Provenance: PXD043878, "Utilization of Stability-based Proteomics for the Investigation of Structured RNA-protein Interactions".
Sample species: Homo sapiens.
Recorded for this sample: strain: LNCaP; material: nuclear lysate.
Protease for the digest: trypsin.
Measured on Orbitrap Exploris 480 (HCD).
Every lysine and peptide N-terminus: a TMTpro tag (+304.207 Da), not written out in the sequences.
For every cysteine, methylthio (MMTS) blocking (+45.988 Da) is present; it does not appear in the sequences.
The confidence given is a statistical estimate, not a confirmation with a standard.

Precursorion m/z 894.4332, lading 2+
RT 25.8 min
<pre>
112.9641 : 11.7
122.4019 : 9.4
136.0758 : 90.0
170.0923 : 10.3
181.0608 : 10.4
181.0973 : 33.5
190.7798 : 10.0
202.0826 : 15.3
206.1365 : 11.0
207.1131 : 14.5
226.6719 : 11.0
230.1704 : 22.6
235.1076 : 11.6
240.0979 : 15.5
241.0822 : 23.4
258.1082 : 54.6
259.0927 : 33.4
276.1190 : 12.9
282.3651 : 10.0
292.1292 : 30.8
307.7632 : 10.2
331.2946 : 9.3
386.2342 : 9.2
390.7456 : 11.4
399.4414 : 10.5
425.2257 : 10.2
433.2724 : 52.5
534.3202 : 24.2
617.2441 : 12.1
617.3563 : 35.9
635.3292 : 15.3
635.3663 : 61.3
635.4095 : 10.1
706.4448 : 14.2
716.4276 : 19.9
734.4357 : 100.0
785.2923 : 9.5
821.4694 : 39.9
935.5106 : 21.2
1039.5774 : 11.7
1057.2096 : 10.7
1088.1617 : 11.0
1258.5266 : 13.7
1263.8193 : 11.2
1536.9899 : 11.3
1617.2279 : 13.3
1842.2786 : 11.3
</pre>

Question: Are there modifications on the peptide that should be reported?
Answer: None.

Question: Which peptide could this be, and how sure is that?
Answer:
- QTTVSNSQQAYQE	confident

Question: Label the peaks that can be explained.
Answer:
- b4, 734.4357
- Y immonium, 136.0758
- b3, 635.3663
- y2-H2O, 258.1082
- b1, 433.2724
- b5, 821.4694
- b3-H2O, 617.3563
- y2-NH3, 259.0927
- internal YQ, 292.1292
- b2, 534.3202
- b6, 935.5106
- b4-H2O, 716.4276
- internal SN, 202.0826
- internal AY-CO, 207.1131
- a4, 706.4448
- y2, 276.1190
- internal AY, 235.1076

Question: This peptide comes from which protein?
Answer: 14-3-3 protein beta/alpha (YWHAB, P31946), residues 141 to 153.